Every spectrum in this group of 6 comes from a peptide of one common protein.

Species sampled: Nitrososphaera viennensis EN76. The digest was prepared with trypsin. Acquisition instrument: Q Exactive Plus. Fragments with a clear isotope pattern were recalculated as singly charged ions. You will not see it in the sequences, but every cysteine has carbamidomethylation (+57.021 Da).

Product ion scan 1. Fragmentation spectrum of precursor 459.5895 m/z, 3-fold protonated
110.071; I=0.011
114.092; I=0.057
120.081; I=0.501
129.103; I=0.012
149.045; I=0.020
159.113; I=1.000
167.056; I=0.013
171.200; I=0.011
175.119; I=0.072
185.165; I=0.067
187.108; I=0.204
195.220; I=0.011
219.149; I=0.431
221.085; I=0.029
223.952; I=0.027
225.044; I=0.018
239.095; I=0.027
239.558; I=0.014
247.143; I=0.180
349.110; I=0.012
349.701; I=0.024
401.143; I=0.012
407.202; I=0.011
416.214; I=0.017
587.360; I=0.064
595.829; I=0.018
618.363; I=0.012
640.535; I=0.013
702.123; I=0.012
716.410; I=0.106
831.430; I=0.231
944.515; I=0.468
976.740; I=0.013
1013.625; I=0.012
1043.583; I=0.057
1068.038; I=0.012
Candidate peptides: {"SVFVLDEQGKVR": "confident, 99%"}
Annotation: 120.081 = Imm-F, 159.113 = a2, 175.119 = y1, 187.108 = b2, 219.149 = int. VF-28, 247.143 = int. VF, 349.701 = y6-18^2, 416.214 = y7^2, 587.360 = y5, 595.829 = y10^2, 716.410 = y6, 831.430 = y7, 944.515 = y8, 1043.583 = y9

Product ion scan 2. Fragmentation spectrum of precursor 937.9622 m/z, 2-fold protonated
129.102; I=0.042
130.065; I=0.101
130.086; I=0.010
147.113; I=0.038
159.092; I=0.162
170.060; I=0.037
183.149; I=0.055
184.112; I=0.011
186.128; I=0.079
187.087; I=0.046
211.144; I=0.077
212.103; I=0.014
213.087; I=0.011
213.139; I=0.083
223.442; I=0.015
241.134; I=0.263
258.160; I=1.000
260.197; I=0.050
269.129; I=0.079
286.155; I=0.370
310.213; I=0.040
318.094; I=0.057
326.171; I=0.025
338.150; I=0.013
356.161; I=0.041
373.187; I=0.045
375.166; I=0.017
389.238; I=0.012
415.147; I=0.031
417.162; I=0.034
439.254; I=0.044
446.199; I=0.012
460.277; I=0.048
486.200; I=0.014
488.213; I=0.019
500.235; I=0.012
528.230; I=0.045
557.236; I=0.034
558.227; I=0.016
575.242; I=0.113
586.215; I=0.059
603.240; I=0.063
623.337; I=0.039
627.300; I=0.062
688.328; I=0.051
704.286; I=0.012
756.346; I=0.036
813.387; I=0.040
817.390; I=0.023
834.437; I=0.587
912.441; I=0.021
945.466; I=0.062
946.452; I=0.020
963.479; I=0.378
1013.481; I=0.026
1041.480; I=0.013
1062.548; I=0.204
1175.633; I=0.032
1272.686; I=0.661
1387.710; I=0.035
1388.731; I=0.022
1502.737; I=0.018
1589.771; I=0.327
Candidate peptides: {"WVSDDPLVEPNYAEIK": "confident, 99%"}
Annotation: 129.102 = y1-18, 130.086 = y1-17, 147.113 = y1, 159.092 = Imm-W, 183.149 = int. PL-28, 211.144 = int. PL, 212.103 = int. PN, 213.087 = int. DP, 258.160 = a2, 260.197 = y2, 286.155 = b2, 310.213 = int. PLV, 318.094 = int. SDD, 326.171 = int. DPL, 373.187 = b3, 375.166 = int. PNY, 389.238 = y3, 415.147 = int. SDDP, 417.162 = int. VSDD, 439.254 = int. PLVE, 460.277 = y4, 488.213 = b4, 575.242 = a5, 603.240 = b5, 623.337 = y5, 688.328 = int. PNYAEI, 834.437 = y7, 912.441 = b8, 945.466 = y8-18, 946.452 = y8-17, 963.479 = y8, 1041.480 = b9, 1062.548 = y9, 1175.633 = y10, 1272.686 = y11, 1387.710 = y12, 1502.737 = y13, 1589.771 = y14

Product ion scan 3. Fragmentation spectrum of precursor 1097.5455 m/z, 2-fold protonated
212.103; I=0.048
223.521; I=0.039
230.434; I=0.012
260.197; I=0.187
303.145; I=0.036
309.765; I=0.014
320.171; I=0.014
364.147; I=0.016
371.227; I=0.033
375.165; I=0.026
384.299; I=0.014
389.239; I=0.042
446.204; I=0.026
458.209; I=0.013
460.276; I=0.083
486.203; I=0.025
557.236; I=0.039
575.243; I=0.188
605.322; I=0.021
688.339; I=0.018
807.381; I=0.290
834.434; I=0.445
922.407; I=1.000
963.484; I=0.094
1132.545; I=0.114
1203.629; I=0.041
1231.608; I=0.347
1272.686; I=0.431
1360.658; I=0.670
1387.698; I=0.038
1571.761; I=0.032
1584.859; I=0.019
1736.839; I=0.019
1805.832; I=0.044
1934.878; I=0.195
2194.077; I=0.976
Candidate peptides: {"YRWVSDDPLVEPNYAEIK": "confident, 99%"}
Annotation: 212.103 = int. PN, 260.197 = y2, 303.145 = b2-17, 320.171 = b2, 371.227 = y3-18, 375.165 = int. PNY, 389.239 = y3, 446.204 = int. PNYA, 460.276 = y4, 575.243 = int. PNYAE, 605.322 = b4, 807.381 = b6, 834.434 = y7, 922.407 = b7, 963.484 = y8, 1132.545 = b9, 1231.608 = b10, 1272.686 = y11, 1360.658 = b11, 1387.698 = y12, 1571.761 = b13, 1805.832 = b15, 1934.878 = b16, 2194.077 = precursor

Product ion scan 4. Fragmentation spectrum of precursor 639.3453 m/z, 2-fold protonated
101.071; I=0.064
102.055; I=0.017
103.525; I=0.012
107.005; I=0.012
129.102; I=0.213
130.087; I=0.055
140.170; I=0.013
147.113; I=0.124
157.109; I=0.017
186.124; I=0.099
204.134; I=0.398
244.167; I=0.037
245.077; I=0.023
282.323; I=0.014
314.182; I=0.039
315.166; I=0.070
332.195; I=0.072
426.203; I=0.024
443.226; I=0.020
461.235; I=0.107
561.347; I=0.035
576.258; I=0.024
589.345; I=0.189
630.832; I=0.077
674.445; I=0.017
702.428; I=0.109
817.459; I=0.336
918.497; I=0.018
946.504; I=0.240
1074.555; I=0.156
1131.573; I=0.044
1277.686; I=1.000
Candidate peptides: {"RSVFVLDEQGK": "confident, 99%"}
Annotation: 101.071 = Imm-Q, 102.055 = Imm-E, 129.102 = y1-18, 130.087 = y1-17, 147.113 = y1, 186.124 = y2-18, 204.134 = y2, 245.077 = int. DE, 314.182 = y3-18, 315.166 = y3-17, 332.195 = y3, 443.226 = y4-18, 461.235 = y4, 561.347 = a5, 576.258 = y5, 589.345 = b5, 630.832 = precursor-17^2, 702.428 = b6, 817.459 = b7, 918.497 = a8, 946.504 = b8, 1074.555 = b9, 1131.573 = b10, 1277.686 = precursor

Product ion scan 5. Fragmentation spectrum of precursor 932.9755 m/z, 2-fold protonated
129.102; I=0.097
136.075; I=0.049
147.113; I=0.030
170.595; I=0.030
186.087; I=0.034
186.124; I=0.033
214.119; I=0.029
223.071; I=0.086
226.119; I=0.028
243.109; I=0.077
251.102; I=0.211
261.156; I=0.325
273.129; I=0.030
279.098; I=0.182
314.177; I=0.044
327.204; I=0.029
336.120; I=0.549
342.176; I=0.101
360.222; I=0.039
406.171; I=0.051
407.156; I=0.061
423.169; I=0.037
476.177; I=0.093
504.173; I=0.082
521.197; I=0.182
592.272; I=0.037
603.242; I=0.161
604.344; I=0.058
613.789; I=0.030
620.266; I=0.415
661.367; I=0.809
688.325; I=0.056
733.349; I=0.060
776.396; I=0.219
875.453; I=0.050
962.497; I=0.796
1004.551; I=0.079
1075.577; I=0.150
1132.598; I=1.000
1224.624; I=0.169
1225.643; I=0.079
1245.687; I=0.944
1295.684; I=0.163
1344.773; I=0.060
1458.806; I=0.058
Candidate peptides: {"DYGANVLGISVDGPFVNK": "confident, 99%"}
Annotation: 129.102 = y1-18, 136.075 = Imm-Y, 147.113 = y1, 186.087 = int. AN, 186.124 = int. NV-28, 214.119 = int. NV, 243.109 = int. GAN, 251.102 = a2, 261.156 = y2, 279.098 = b2, 327.204 = int. NVL, 336.120 = b3, 342.176 = int. GANV, 360.222 = y3, 406.171 = int. YGAN, 407.156 = b4, 504.173 = b5-17, 521.197 = b5, 592.272 = a6, 603.242 = b6-17, 604.344 = y5, 620.266 = b6, 661.367 = y6, 733.349 = b7, 776.396 = y7, 875.453 = y8, 962.497 = y9, 1075.577 = y10, 1132.598 = y11, 1245.687 = y12, 1458.806 = y14

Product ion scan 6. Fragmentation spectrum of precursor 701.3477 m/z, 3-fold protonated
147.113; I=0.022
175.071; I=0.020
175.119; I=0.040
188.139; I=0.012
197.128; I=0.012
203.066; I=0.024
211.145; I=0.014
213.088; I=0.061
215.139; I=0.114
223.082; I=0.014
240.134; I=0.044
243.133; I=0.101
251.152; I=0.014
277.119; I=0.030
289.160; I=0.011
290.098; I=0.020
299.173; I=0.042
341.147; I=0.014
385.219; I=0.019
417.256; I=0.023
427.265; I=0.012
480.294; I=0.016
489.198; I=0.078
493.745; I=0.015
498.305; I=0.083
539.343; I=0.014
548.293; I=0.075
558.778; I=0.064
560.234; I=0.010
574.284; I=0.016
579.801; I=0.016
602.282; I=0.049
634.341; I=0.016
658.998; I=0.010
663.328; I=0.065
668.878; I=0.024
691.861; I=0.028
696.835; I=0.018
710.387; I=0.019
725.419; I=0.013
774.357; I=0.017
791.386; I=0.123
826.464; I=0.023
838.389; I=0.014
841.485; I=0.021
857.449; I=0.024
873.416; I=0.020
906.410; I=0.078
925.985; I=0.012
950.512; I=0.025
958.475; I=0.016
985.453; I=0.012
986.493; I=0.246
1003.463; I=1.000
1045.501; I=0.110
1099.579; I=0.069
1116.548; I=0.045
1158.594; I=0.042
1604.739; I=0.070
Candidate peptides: {"IGQKAPDFELPDQDMKNR": "confident, 99%"}
Annotation: 175.119 = y1, 211.145 = int. LP, 213.088 = int. PD, 215.139 = int. EL-28, 243.133 = int. EL, 277.119 = int. FE, 289.160 = y2, 299.173 = b3, 341.147 = int. PDQ, 385.219 = int. GQKA, 417.256 = y3, 427.265 = b4, 480.294 = b5-18, 489.198 = int. PDFE, 493.745 = b9^2, 498.305 = b5, 548.293 = y4, 558.778 = y9^2, 602.282 = int. PDFEL, 663.328 = y5, 696.835 = y11^2, 710.387 = b7, 774.357 = y6-17, 791.386 = y6, 838.389 = y14^2, 857.449 = b8, 906.410 = y7, 985.453 = y8-18, 986.493 = b9, 1003.463 = y8, 1099.579 = b10, 1116.548 = y9, 1604.739 = y13

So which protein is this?
Alkyl hydroperoxide reductase (NVIE_013750, A0A060HG58).

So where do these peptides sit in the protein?
IGQKAPDFELPDQDMKNR (20-37), DYGANVLGISVDGPFVNK (76-93), RSVFVLDEQGK (135-145), SVFVLDEQGKVR (136-147), YRWVSDDPLVEPNYAEIK (148-165), WVSDDPLVEPNYAEIK (150-165).

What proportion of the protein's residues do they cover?
Coverage by residue: 67 of 178 (38%).